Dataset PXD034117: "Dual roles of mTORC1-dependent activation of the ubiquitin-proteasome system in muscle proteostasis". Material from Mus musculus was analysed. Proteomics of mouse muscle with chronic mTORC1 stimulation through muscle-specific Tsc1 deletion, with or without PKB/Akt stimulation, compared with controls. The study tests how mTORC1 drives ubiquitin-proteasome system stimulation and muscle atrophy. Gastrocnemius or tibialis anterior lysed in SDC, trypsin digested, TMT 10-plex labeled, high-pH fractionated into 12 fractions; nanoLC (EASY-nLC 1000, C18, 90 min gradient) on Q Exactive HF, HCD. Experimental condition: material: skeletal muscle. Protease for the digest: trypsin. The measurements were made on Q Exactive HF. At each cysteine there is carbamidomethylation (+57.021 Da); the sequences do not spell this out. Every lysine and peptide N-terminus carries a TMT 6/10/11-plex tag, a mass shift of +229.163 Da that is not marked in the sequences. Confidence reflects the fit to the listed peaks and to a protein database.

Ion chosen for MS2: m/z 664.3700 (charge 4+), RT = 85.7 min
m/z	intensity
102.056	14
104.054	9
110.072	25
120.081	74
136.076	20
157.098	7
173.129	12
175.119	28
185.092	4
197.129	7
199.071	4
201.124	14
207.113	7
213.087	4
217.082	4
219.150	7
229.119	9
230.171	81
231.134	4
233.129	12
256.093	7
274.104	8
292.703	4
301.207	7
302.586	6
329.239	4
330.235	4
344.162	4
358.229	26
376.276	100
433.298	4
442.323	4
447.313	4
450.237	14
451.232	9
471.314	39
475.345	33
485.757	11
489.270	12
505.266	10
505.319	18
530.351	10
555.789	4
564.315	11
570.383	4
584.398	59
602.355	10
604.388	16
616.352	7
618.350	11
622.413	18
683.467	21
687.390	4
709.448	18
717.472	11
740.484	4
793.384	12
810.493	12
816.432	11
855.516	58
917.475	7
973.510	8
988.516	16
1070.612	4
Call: QILVGDIGDTVEDPYTSFVK
Est. probability: 0.90
Other candidates: none
Mods: only the fixed ones
Chemical formula: C115[13C]8H194N24[15N]2O38
Theoretical neutral mass: 2653.4256 Da
Precursor error: +9.5 ppm
Matched intensity: 65%
Backbone bonds with an ion: 12 of 19
Source protein: Cofilin-2 (Cfl2, P45591)
Protein positions: 54-73
Neutral mass: 2653.451 Da
Stretches of unproven order: I7-D13, P14-Y15
Peaks accounted for:
- imm. E, 102.056
- imm. F, 120.081
- imm. Y, 136.076
- internal-VG, 157.098
- internal-TV-28, 173.129
- internal-DP-28, 185.092
- internal-DT-18, 199.071
- internal-TV, 201.124
- internal-DP, 213.087
- internal-DT, 217.082
- internal-DI, 229.119
- intact tag, 230.171
- internal-GDT-18, 256.093
- internal-GDT, 274.104
- a1, 330.235
- b1, 358.229
- y1, 376.276
- b2, 471.314
- y2, 475.345
- b3, 584.398
- y3, 622.413
- b4, 683.467
- y4, 709.448
- b5, 740.484
- y5, 810.493
- b6, 855.516
- y7, 1070.612